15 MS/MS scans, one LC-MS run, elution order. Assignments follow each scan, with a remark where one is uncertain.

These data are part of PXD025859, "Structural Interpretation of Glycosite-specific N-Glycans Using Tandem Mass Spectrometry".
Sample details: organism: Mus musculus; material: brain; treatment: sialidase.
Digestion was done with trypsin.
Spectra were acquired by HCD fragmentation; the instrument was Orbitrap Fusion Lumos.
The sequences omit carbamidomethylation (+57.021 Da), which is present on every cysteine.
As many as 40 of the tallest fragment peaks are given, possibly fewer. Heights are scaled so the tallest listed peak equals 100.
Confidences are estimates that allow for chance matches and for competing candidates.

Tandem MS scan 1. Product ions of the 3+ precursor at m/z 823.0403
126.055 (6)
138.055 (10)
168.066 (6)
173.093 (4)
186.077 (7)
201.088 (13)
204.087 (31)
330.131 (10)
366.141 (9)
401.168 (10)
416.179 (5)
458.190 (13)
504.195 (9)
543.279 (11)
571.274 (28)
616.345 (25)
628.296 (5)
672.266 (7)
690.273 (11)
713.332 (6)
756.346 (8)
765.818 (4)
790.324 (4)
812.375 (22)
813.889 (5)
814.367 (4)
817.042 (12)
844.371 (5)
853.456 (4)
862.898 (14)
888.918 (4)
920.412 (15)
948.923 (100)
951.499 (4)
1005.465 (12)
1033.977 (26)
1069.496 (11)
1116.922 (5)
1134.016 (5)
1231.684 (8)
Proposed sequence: AEEAGIGDTPNQ(deam)EDQAAGHVTQ(deam)AR
Est. probability: 15%
Lower-ranked matches: AEEAGIGDTPN(deam)Q(deam)EDQAAGHVTQAR (confidence 15%); AEEAGIGDTPNQ(deam)EDQ(deam)AAGHVTQAR (confidence 15%); AEEAGIGDTPN(deam)QEDQAAGHVTQ(deam)AR (confidence 15%)
Precursor neutral mass: 2466.099 Da
Peak labels (top candidate):
m/z 812.375: y15(2+)
m/z 862.898: y16(2+)
m/z 920.412: y17(2+)
m/z 948.923: y18(2+)
m/z 1005.465: y19(2+)
m/z 1033.977: y20(2+)
m/z 1069.496: y21(2+)
m/z 713.332: y21(3+)
m/z 1134.016: y22(2+)
m/z 756.346: y22(3+)
m/z 201.088: b2
m/z 330.131: b3
m/z 401.168: b4
m/z 458.190: b5
m/z 571.274: b6
m/z 628.296: b7
m/z 844.371: b9
m/z 173.093: a2
m/z 543.279: a6
m/z 817.042: prec-H2O(3+)

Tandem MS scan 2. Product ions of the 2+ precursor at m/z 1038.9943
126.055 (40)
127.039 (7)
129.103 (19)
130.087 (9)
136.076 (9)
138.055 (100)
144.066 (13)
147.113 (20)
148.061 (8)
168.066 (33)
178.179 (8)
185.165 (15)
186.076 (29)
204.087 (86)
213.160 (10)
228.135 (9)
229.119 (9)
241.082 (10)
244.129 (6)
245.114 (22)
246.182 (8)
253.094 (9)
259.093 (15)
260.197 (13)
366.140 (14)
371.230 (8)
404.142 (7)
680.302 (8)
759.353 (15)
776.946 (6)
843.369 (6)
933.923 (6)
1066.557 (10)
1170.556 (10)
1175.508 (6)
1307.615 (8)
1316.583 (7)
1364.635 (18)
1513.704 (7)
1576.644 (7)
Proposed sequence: VQ(deam)AQHDYTATDTDELQLK
Est. probability: 45%
Lower-ranked matches: VQAQ(deam)HDYTATDTDELQLK (confidence 35%)
Precursor neutral mass: 2075.974 Da
Peak labels (top candidate):
m/z 147.113: y1
m/z 260.197: y2
m/z 229.119: b2
m/z 680.302: b6
m/z 843.369: b7
m/z 1576.644: b14
m/z 129.103: y1-H2O
m/z 130.087: y1-NH3
m/z 371.230: y3-NH3
m/z 136.076: imm(Y)

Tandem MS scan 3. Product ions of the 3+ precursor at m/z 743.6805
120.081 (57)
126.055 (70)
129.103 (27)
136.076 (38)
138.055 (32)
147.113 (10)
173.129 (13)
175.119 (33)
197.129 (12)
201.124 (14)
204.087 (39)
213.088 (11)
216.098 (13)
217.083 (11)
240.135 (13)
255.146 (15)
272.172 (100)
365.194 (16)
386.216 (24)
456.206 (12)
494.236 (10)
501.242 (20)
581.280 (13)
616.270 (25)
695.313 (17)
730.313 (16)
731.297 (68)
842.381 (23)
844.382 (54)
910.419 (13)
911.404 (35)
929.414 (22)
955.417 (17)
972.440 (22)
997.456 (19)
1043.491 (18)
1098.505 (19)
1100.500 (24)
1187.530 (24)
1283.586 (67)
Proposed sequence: NLHQ(deam)SNFSLSGAQIDDN(deam)NPR
Est. probability: 70%
Lower-ranked matches: NLHQ(deam)SNFSLSGAQIDDNN(deam)PR (confidence 20%)
Precursor neutral mass: 2228.020 Da
Peak labels (top candidate):
m/z 175.119: y1
m/z 272.172: y2
m/z 386.216: y3
m/z 501.242: y4
m/z 616.270: y5
m/z 731.297: y6
m/z 844.382: y7
m/z 972.440: y8
m/z 1100.500: y10
m/z 1187.530: y11
m/z 365.194: b3
m/z 494.236: b4
m/z 695.313: b6
m/z 842.381: b7
m/z 929.414: b8
m/z 255.146: y2-NH3
m/z 955.417: y8-NH3
m/z 1283.586: y12-NH3
m/z 911.404: b8-H2O
m/z 456.206: b8-H2O(2+)
m/z 173.129: int SL-CO
m/z 201.124: int SL
m/z 216.098: int SGA
m/z 217.083: int Q(deam)S
m/z 120.081: imm(F)

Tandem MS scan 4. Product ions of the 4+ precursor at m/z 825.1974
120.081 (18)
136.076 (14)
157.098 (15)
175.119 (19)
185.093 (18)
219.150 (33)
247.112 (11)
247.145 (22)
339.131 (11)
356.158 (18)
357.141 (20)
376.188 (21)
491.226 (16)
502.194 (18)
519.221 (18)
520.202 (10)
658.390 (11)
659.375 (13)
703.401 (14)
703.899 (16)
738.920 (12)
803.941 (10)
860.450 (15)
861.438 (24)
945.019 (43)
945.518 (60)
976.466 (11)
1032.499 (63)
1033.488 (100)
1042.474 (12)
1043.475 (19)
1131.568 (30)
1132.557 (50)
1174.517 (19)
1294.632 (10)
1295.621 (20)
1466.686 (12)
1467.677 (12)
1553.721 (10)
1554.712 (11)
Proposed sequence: unknown
Precursor neutral mass: 3296.760 Da

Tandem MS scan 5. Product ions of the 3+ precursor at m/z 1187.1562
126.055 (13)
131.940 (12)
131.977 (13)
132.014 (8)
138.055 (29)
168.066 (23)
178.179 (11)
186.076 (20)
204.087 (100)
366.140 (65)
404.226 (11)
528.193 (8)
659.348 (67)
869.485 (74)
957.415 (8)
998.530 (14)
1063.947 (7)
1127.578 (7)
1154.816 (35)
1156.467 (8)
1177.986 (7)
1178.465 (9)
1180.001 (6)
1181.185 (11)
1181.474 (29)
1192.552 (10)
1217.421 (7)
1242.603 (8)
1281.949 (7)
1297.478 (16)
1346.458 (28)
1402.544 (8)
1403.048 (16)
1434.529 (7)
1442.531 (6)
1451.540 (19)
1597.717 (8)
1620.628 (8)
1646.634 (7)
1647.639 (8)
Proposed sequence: none found
Precursor neutral mass: 3558.447 Da

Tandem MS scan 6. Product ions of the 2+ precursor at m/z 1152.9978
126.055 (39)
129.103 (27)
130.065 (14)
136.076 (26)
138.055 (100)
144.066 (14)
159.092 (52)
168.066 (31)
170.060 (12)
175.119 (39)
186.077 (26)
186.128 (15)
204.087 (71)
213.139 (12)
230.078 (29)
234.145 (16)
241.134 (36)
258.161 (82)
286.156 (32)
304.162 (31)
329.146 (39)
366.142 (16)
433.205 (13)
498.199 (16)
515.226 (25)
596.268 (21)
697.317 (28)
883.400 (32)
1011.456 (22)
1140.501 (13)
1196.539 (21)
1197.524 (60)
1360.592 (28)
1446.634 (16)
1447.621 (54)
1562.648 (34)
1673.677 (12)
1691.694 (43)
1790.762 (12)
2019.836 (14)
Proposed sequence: WVNDVEDSYGQ(deam)QWTYEQ(deam)R
Est. probability: 95%
Lower-ranked matches: none found
Elemental formula: C102H137N25O37 | Precursor neutral mass: 2303.981 Da | Stretches of unproven order: W1-V2, N3-D4
Peak labels:
m/z 175.119: y1
m/z 304.162: y2
m/z 433.205: y3
m/z 596.268: y4
m/z 697.317: y5
m/z 883.400: y6
m/z 1011.456: y7
m/z 1140.501: y8
m/z 1197.524: y9
m/z 1360.592: y10
m/z 1447.621: y11
m/z 1562.648: y12
m/z 1691.694: y13
m/z 1790.762: y14
m/z 2019.836: y16
m/z 286.156: b2
m/z 515.226: b4
m/z 1673.677: y13-H2O
m/z 498.199: b4-NH3
m/z 258.161: a2
m/z 230.078: int ND
m/z 329.146: int VND
m/z 136.076: imm(Y)
m/z 159.092: imm(W)

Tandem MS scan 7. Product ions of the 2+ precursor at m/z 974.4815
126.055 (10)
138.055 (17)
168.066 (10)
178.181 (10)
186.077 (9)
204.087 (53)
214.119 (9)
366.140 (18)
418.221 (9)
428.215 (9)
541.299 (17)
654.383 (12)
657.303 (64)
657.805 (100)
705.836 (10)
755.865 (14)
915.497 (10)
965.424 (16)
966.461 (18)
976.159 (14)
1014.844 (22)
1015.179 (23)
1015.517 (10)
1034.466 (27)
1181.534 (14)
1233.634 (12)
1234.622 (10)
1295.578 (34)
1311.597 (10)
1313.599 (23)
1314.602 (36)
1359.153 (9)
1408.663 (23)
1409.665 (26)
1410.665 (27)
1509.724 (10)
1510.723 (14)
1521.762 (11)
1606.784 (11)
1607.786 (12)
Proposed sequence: SPQNGMTQQKVTKEESR
Est. probability: 25%
Lower-ranked matches: EEQSQITSQ(deam)VTGQIGWR (confidence 10%); EEQSQITSQVTGQ(deam)IGWR (confidence 10%)
Precursor neutral mass: 1946.948 Da
Peak labels (top candidate):
m/z 1521.762: y13

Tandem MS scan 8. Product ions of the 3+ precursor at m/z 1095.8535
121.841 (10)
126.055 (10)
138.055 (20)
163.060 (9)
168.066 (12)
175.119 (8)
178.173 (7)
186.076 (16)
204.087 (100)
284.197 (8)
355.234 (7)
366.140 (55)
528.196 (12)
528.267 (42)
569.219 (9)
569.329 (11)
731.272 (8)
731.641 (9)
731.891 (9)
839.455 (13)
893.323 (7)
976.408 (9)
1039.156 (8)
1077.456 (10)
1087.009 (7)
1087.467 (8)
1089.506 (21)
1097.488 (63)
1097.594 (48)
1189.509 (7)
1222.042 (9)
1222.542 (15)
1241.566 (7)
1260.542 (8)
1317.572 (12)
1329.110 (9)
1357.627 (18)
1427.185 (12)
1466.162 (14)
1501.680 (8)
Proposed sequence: no reliable match
Precursor neutral mass: 3284.539 Da

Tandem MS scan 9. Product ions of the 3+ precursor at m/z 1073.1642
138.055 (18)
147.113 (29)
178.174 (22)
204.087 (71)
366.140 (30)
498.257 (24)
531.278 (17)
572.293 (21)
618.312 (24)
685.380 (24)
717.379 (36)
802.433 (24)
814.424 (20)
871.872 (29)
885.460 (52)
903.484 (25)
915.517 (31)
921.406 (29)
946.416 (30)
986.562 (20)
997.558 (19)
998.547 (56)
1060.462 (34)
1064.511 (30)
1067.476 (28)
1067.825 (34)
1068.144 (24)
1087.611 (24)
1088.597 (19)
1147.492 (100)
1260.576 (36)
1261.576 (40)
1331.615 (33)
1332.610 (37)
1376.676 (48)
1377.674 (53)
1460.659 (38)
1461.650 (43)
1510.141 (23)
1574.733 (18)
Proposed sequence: SSPSFSSLHYQ(deam)DAGNYVCETALQEVEGLK
Est. probability: 45%
Lower-ranked matches: SSPSFSSLHYQDAGN(deam)YVCETALQEVEGLK (confidence 35%)
Precursor neutral mass: 3216.471 Da
Peak labels (top candidate):
m/z 147.113: y1
m/z 802.433: y7
m/z 915.517: y8
m/z 986.562: y9
m/z 1087.611: y10
m/z 1376.676: y12
m/z 871.872: b16(2+)
m/z 921.406: b17(2+)
m/z 1377.674: y12+i

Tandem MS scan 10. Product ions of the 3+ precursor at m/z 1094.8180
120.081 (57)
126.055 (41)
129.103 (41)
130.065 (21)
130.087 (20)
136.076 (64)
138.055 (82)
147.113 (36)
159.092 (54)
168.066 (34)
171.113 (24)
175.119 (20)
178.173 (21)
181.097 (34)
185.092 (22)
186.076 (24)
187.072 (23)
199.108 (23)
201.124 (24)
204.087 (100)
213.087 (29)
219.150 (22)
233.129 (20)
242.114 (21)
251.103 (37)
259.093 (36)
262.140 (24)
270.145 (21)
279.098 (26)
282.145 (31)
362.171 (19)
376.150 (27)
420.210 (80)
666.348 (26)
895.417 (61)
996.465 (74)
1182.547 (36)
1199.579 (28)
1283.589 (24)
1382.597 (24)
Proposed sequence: VFDAGDYSLLCSGPSEN(deam)GQTWTGGDFVSADK as its M+1 isotope
Est. probability: 85%
Lower-ranked matches: none found
Elemental formula: C142H205N35O53S | Precursor neutral mass: 3281.432 Da (M+1 peak) | Stretches of unproven order: V1-D3, A4-Q19, G23-D25, F26-V27, S28-A29
Peak labels:
m/z 147.113: y1
m/z 262.140: y2
m/z 420.210: y4
m/z 666.348: y6
m/z 895.417: y9
m/z 996.465: y10
m/z 1182.547: y11
m/z 1283.589: y12
m/z 362.171: b3
m/z 129.103: y1-H2O
m/z 130.087: y1-NH3
m/z 219.150: a2
m/z 185.092: int PS
m/z 187.072: int DA
m/z 201.124: int SL
m/z 242.114: int SGP
m/z 251.103: int YS
m/z 279.098: int DY
m/z 120.081: imm(F)
m/z 136.076: imm(Y)
m/z 159.092: imm(W)

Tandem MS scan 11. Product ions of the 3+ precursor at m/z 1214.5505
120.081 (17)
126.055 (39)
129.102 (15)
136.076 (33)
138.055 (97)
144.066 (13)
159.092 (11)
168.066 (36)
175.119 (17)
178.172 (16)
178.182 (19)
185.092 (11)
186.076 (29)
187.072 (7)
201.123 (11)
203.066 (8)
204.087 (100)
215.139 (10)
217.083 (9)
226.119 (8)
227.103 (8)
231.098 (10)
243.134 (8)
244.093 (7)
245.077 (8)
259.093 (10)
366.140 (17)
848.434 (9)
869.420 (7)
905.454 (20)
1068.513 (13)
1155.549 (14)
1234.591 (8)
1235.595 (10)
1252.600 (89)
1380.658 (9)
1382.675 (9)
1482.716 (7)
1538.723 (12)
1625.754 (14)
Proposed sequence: SDGDTDSVSTMVVHDVEEISGTQPSYGGGTMVVQ(deam)R
Est. probability: 85%
Lower-ranked matches: none found
Elemental formula: C149H237N41O61S2 | Precursor neutral mass: 3640.630 Da | Stretches of unproven order: S1-D2, G3-S7, V8-I19, G21-T22, G28-Q34
Peak labels:
m/z 175.119: y1
m/z 848.434: y8
m/z 905.454: y9
m/z 1068.513: y10
m/z 1155.549: y11
m/z 1252.600: y12
m/z 1380.658: y13
m/z 1538.723: y15
m/z 1625.754: y16
m/z 1482.716: y28(2+)
m/z 203.066: b2
m/z 1234.591: y12-H2O
m/z 136.076: imm(Y)
m/z 1235.595: y12-H2O+i

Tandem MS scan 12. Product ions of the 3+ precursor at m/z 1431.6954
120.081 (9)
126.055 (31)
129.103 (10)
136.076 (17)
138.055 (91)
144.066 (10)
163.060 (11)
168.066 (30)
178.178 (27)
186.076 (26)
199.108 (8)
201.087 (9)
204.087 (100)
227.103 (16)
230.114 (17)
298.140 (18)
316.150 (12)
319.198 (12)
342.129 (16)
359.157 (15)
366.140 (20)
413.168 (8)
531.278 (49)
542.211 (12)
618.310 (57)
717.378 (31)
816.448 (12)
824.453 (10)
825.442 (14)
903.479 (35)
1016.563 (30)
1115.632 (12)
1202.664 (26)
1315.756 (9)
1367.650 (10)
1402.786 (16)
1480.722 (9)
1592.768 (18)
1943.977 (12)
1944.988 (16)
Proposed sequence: TQEPAEPQ(deam)KDELLGFTDQSFSPEDAESLSVLSVVSPDTAK
Est. probability: 75%
Lower-ranked matches: none found
Precursor neutral mass: 4292.064 Da
Peak labels:
m/z 319.198: y3
m/z 531.278: y5
m/z 618.310: y6
m/z 717.378: y7
m/z 816.448: y8
m/z 903.479: y9
m/z 1016.563: y10
m/z 1115.632: y11
m/z 1202.664: y12
m/z 1315.756: y13
m/z 1402.786: y14
m/z 1943.977: y19
m/z 230.114: b2
m/z 359.157: b3
m/z 1480.722: b13
m/z 129.103: y1-H2O
m/z 342.129: b3-NH3
m/z 199.108: int EP-CO
m/z 201.087: int AE
m/z 227.103: int EP
m/z 298.140: int EPA
m/z 413.168: int PEDA
m/z 542.211: int PEDAE
m/z 120.081: imm(F)
m/z 1944.988: y19+i

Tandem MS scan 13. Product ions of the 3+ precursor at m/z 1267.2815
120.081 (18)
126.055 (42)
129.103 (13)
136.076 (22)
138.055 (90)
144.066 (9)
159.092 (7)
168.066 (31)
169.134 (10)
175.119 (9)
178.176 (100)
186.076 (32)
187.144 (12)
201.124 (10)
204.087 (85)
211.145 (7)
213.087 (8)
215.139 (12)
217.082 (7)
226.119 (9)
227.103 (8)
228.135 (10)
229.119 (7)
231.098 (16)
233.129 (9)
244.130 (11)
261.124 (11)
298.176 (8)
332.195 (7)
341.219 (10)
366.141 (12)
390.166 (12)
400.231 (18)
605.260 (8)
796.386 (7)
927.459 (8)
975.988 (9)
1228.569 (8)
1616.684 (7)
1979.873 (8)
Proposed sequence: TLTEINIAFLPYESQVYSLDSADSFQ(deam)SFYSPHK as its M+1 isotope
Est. probability: 55%
Lower-ranked matches: none found
Precursor neutral mass: 3798.823 Da (M+1 peak)
Peak labels:
m/z 1228.569: y10
m/z 1616.684: y14
m/z 1979.873: y17
m/z 215.139: b2
m/z 129.103: y1-H2O
m/z 226.119: y4-NH3(2+)
m/z 298.176: b3-H2O
m/z 187.144: a2
m/z 120.081: imm(F)
m/z 136.076: imm(Y)

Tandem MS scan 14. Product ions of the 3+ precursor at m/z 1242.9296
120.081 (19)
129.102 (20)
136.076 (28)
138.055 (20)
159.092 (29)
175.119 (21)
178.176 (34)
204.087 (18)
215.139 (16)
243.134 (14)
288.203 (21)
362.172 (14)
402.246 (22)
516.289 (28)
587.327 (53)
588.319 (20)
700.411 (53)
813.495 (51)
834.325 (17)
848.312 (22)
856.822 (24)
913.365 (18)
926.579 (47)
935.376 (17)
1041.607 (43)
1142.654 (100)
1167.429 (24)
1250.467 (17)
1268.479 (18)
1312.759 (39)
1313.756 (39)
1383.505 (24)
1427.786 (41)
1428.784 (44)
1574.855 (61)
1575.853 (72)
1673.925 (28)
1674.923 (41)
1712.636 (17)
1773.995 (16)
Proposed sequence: EIYCHMTCATDTN(deam)NIQVVFDAVTDIIIANNLR as its M+1 isotope
Est. probability: 25%
Lower-ranked matches: none found
Precursor neutral mass: 3725.767 Da (M+1 peak)
Peak labels:
m/z 175.119: y1
m/z 288.203: y2
m/z 402.246: y3
m/z 516.289: y4
m/z 587.327: y5
m/z 700.411: y6
m/z 813.495: y7
m/z 926.579: y8
m/z 1041.607: y9
m/z 1142.654: y10
m/z 1312.759: y12
m/z 1427.786: y13
m/z 1574.855: y14
m/z 1673.925: y15
m/z 243.134: b2
m/z 834.325: b6
m/z 935.376: b7
m/z 1712.636: b14
m/z 856.822: b14(2+)
m/z 913.365: b15(2+)
m/z 848.312: b14-NH3(2+)
m/z 215.139: a2
m/z 362.172: int VFD
m/z 120.081: imm(F)
m/z 136.076: imm(Y)
m/z 1313.756: y12+i
m/z 1428.784: y13+i
m/z 1575.853: y14+i
m/z 1674.923: y15+i

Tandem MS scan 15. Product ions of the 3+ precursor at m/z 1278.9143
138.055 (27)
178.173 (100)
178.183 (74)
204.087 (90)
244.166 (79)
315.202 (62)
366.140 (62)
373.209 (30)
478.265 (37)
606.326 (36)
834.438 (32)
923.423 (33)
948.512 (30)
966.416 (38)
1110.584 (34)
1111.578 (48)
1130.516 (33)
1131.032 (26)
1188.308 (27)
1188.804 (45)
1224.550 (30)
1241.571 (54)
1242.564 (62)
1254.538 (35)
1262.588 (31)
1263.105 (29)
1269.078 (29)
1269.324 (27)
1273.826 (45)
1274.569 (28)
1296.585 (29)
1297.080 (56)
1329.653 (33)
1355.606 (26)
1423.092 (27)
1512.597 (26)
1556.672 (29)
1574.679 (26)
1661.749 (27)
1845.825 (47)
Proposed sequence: SIQ(deam)YTDAGEYVCTASNTIGQDSQSM(ox)YLEVQYAPK
Est. probability: 45%
Lower-ranked matches: none found
Precursor neutral mass: 3833.721 Da
Peak labels:
m/z 244.166: y2
m/z 315.202: y3
m/z 478.265: y4
m/z 606.326: y5
m/z 834.438: y7
m/z 1110.584: y9
m/z 966.416: b9